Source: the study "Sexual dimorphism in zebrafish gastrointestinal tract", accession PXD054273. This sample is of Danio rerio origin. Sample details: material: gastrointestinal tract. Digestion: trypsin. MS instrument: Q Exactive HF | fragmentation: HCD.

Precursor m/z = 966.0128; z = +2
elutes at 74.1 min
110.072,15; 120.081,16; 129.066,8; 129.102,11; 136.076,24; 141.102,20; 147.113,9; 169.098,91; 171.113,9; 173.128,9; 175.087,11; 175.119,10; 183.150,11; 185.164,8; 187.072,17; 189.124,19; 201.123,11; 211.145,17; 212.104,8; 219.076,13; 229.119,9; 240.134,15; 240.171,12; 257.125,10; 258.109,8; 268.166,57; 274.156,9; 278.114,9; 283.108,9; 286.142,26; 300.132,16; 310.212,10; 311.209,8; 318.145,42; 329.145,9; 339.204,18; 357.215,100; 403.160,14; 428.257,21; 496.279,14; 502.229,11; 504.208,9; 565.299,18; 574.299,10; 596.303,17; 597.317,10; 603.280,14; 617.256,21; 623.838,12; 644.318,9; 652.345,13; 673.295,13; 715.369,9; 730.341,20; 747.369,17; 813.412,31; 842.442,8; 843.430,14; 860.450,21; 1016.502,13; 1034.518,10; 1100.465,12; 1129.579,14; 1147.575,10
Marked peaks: {"y2": 189.12, "y4": 357.22, "b2": 257.13, "b6": 747.37, "b7": 860.45, "b9": 1034.52, "y2-H2O": 171.11, "y4-H2O": 339.20, "b3-NH3": 403.16, "b4-NH3": 502.23, "b5-NH3": 617.26, "b6-NH3": 730.34, "b7-H2O": 842.44, "b7-NH3": 843.43, "b9-H2O": 1016.50, "internal APA": 240.13, "internal GAE": 258.11, "internal PAV": 268.17, "internal GAEA": 329.15, "Y immonium": 136.08}
Peptide call: QQYVDLISSLVGAEAPAVA
Estimated confidence: highly likely
Mods: none; Molecular formula: C86H139N21O29; Calculated monoisotopic mass: 1930.0048 Da; Mass error: +3.3 ppm; Matched intensity: 38%; Bond coverage: 6 of 18; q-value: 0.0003; Protein: Enoyl-CoA delta isomerase 2 (eci2, A0A8M1N0S4); Species: Danio rerio; Neutral mass: 1930.011 Da; Specificity: one end was not made by the enzyme